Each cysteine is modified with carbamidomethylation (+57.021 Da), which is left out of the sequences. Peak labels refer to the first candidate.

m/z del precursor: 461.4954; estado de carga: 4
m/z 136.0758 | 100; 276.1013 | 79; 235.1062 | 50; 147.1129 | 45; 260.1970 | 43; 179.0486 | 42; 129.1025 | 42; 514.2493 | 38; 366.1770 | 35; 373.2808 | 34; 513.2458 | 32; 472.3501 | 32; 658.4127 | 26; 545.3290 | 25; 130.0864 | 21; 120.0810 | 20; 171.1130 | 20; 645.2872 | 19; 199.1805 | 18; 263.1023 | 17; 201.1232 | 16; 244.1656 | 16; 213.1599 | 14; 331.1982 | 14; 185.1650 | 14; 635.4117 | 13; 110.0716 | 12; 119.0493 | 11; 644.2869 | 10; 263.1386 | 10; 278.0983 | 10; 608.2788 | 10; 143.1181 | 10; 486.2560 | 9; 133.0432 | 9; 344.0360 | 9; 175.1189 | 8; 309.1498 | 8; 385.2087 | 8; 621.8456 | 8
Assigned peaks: y1 = 147.1129, y2 = 260.1970, y3 = 373.2808, y4 = 472.3501, y5 = 635.4117, y11++ = 621.8456, b2 = 171.1130, b4 = 385.2087, b5 = 486.2560, y1-H2O = 129.1025, y1-NH3 = 130.0864, a2 = 143.1181, int PHTNTG = 608.2788, immonium H = 110.0716, immonium Y = 136.0758
Leading candidate: LGVDTDPHTNTGYVIIK
Match confidence: 0.99
PTMs: none; Molecular formula: C82H131N21O27; Calculated mass: 1841.9523 Da; Precursor error: +0.1 ppm; Matched intensity: 42%; Species: Homo sapiens; Residues the ladder does not order: L1-G2, V3-D4, P7-G12

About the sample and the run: Organism of origin: Homo sapiens. Experimental condition: material: colorectal tissue, microdissected cells (FFPE); clinical group: normal mucosa. Protein cleavage by trypsin. Fragmentation was done with HCD.